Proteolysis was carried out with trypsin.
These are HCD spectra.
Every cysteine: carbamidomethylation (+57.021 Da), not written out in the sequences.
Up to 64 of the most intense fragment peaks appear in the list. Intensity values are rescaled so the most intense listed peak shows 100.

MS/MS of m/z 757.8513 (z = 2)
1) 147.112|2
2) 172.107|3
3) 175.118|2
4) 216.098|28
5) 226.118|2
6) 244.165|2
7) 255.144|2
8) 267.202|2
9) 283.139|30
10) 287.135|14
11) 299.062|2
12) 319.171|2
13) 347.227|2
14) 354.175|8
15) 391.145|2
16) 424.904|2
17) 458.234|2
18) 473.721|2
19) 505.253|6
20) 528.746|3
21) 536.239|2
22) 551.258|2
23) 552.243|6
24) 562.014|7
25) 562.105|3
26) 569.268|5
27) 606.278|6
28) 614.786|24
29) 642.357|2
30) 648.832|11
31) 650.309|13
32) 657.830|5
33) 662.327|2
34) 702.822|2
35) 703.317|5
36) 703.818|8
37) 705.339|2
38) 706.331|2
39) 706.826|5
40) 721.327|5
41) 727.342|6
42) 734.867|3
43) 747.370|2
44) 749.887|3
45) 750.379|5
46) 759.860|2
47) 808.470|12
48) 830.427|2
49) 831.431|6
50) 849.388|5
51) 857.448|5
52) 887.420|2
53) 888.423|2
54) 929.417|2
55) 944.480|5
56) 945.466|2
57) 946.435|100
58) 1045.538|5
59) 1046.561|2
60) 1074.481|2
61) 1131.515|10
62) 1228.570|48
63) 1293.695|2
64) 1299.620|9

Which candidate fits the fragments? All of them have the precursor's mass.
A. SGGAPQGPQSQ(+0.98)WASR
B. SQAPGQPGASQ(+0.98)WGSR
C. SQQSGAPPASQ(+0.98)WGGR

(B)
Per candidate, the matched b and y ions number 1 for A, 15 for B and 4 for C.

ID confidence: confident
Identified fragments:
175.118 → y1
319.171 → y3
505.253 → y4
721.327 → y6
849.388 → y8
946.435 → y9
473.721 → y9(2+)
1131.515 → y11
1228.570 → y12
614.786 → y12(2+)
1299.620 → y13
650.309 → y13(2+)
216.098 → b2
287.135 → b3
569.268 → b6
703.317 → y6-H2O
929.417 → y9-NH3
528.746 → y10-H2O(2+)
606.278 → y12-NH3(2+)
551.258 → b6-H2O
552.243 → b6-NH3
705.339 → b8-H2O
226.118 → int. QP
283.139 → int. PGQ
354.175 → int. QAPG